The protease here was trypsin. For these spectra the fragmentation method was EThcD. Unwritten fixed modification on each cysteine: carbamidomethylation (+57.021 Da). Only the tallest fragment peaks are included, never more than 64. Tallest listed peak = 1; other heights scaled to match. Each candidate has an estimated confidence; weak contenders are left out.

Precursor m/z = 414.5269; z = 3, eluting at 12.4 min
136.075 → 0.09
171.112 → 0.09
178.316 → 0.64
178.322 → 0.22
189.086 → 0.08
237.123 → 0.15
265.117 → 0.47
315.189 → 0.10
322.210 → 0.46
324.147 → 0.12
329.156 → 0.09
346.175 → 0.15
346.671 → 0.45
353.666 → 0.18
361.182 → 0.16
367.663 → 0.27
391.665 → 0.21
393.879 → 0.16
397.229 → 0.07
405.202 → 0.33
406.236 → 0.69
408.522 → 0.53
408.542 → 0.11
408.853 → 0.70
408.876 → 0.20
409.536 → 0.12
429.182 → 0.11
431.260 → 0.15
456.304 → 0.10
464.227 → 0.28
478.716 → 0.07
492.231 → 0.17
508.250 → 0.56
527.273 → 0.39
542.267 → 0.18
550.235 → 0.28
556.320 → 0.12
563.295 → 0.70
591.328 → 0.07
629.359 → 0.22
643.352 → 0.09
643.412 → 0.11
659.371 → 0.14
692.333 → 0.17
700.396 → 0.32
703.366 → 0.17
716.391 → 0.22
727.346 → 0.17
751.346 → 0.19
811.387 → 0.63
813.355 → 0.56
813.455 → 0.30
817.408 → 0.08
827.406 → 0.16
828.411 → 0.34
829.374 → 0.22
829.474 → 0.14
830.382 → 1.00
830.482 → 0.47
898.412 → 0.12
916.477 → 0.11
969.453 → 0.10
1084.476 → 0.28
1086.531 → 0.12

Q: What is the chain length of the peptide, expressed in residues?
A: It contains 11 residues.

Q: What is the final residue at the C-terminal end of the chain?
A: R (arginine).

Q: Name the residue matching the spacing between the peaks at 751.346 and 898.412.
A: The separation is 147.066, consistent with phenylalanine (F) at residue mass 147.068.

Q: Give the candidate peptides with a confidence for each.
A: HNPSNPSFADR
Posterior probability: 0.99
Close rivals: none found

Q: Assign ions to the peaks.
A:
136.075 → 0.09 none
171.112 → 0.09 none
178.316 → 0.64 none
178.322 → 0.22 none
189.086 → 0.08 none
237.123 → 0.15 none
265.117 → 0.47 none
315.189 → 0.10 none
322.210 → 0.46 none
324.147 → 0.12 b6^2
329.156 → 0.09 none
346.175 → 0.15 none
346.671 → 0.45 y6^2
353.666 → 0.18 none
361.182 → 0.16 y3
367.663 → 0.27 b7^2
391.665 → 0.21 none
393.879 → 0.16 none
397.229 → 0.07 none
405.202 → 0.33 none
406.236 → 0.69 none
408.522 → 0.53 prec-H2O^3
408.542 → 0.11 none
408.853 → 0.70 prec-NH3^3
408.876 → 0.20 none
409.536 → 0.12 none
429.182 → 0.11 none
431.260 → 0.15 none
456.304 → 0.10 none
464.227 → 0.28 none
478.716 → 0.07 none
492.231 → 0.17 z4
508.250 → 0.56 y4
527.273 → 0.39 none
542.267 → 0.18 none
550.235 → 0.28 b5
556.320 → 0.12 none
563.295 → 0.70 none
591.328 → 0.07 none
629.359 → 0.22 none
643.352 → 0.09 none
643.412 → 0.11 none
659.371 → 0.14 none
692.333 → 0.17 y6
700.396 → 0.32 none
703.366 → 0.17 none
716.391 → 0.22 none
727.346 → 0.17 none
751.346 → 0.19 c7
811.387 → 0.63 none
813.355 → 0.56 none
813.455 → 0.30 none
817.408 → 0.08 none
827.406 → 0.16 none
828.411 → 0.34 none
829.374 → 0.22 none
829.474 → 0.14 none
830.382 → 1.00 none
830.482 → 0.47 none
898.412 → 0.12 c8
916.477 → 0.11 none
969.453 → 0.10 c9
1084.476 → 0.28 c10
1086.531 → 0.12 none

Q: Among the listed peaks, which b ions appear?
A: b5, b6 and b7.

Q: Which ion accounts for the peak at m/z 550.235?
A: That peak, m/z 550.235, is b5: the first 5 residues (HNPSN), charge 1+.